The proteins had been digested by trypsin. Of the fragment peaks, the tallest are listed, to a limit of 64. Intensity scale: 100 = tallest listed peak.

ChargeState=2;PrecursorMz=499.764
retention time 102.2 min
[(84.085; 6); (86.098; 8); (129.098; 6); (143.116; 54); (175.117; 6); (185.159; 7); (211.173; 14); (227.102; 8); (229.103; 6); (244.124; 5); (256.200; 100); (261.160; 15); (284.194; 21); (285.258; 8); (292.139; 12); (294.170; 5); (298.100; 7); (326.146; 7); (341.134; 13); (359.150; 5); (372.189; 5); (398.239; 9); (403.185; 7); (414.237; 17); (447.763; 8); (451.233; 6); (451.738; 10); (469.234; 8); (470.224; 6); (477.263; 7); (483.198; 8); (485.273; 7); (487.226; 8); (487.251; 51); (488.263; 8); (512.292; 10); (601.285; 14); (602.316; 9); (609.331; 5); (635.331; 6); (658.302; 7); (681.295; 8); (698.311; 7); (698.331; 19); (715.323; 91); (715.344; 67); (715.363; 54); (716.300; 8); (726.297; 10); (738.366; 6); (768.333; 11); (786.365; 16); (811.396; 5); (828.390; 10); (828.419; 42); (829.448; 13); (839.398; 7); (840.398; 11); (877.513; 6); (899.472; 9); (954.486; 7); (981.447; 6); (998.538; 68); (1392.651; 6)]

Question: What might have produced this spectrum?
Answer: [+57.0215]-LLNNPENK (85%)

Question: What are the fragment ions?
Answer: y2 = 261.160 | y4 = 487.251 | y4++ = 244.124 | y5 = 601.285 | y6 = 715.344 | y7 = 828.419 | b2 = 284.194 | b3 = 398.239 | b4 = 512.292 | b5 = 609.331 | b6 = 738.366 | y3-H2O = 372.189 | y4-H2O = 469.234 | y4-NH3 = 470.224 | y6-NH3 = 698.311 | y7-NH3 = 811.396 | a1 = 143.116 | a2 = 256.200 | int. PE = 227.102 | int. NNP = 326.146 | immonium L/I = 86.098

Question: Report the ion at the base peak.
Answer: Peak m/z 256.200 -> a2: the first 2 residues (LL), charge 1+, minus CO.

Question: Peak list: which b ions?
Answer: b2, b3, b4, b5 and b6.

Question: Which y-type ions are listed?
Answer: y2, y4, y5, y6 and y7.